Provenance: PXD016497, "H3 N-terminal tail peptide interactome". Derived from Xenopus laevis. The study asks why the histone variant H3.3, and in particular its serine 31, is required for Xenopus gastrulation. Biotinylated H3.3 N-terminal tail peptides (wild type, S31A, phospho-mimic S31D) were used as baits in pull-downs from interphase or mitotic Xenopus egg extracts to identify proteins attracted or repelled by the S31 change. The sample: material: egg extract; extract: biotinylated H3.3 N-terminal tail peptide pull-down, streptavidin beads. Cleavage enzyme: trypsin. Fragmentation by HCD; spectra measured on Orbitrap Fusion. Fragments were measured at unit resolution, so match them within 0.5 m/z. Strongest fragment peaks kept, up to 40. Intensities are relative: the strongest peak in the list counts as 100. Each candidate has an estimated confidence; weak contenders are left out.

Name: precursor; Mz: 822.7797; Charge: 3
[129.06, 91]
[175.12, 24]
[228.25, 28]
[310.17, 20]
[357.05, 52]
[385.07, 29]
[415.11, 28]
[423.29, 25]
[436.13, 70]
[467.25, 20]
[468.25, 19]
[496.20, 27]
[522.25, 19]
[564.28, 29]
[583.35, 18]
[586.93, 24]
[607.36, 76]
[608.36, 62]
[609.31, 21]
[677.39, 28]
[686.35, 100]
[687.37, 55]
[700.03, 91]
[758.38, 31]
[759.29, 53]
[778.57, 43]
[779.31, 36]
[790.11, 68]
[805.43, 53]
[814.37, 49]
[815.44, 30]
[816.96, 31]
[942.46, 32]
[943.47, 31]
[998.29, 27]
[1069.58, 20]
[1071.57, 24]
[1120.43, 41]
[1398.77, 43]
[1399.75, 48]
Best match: VKEVQQQVEPETQEKPLTTVR
Probability: 99%
Modifications: none
Calculated monoisotopic mass: 2465.3126 Da
Error: +1.9 ppm
Explained intensity: 45%
Backbone bonds with an ion: 11 of 20
Protein match: protein PRRC2C isoform X1 (prrc2c.L, A0A8J0UXG1)
Location: 1984-2004
Stretches of unproven order: V4-Q5, Q6-E9, Q13-E14, P16-V20
Identified fragments: y1 175.12, b2 228.25, b3 357.05, y12(3+) 467.25, b10(2+) 583.35, y10(2+) 586.93, y6 686.35, y6+i 687.37, y12(2+) 700.03, y20(3+) 790.11, y7 814.37, y7+i 815.44, precursor-18(3+) 816.96, y16(2+) 942.46, y9 1071.57, y19(2+) 1120.43, y12 1398.77